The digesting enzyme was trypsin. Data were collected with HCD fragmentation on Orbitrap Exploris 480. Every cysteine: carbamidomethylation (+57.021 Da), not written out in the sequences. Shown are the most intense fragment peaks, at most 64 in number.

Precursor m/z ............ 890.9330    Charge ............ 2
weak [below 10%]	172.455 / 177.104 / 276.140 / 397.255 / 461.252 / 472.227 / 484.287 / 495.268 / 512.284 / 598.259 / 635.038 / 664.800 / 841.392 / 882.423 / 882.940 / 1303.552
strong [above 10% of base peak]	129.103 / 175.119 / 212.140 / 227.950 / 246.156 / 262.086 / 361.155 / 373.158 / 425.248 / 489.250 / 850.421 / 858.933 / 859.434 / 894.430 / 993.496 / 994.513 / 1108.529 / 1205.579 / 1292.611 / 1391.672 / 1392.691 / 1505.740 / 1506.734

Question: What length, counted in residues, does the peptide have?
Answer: The peptide has 15 residues.

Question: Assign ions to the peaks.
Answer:
| m/z | ion |
|---|---|
| 175.119 | y1 |
| 246.156 | y2 |
| 894.430 | y7 |
| 993.496 | y8 |
| 1108.529 | y9 |
| 1205.579 | y10 |
| 1292.611 | y11 |
| 1391.672 | y12 |
| 1505.740 | y13 |
| 276.140 | b2 |
| 489.250 | b4 |
| 212.140 | b2-CH4SO |
| 373.158 | b3-NH3 |
| 425.248 | b4-CH4SO |
| 472.227 | b4-NH3 |
| 512.284 | b5-CH4SO |
| 461.252 | a4 |
| 858.933 | parent-CH4SO 2+ |
| 882.423 | parent-NH3 2+ |
| 262.086 | M(+15.99)N internal |
| 361.155 | M(+15.99)NV internal |
| 859.434 | parent-CH4SO 2+ 13C |
| 1506.734 | y13 13C |

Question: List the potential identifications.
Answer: KM(+15.99)NVSPDVNYEELAR
Reliability: very high

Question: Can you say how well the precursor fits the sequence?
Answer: Error in ppm: +3.0 (calculated m/z 890.9304).

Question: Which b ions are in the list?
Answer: b2 and b4.

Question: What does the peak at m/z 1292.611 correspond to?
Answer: The peak at m/z 1292.611 belongs to y11, i.e. the last 11 residues (SPDVNYEELAR), charge 1+.

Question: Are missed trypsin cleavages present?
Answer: 1 altogether: after K1.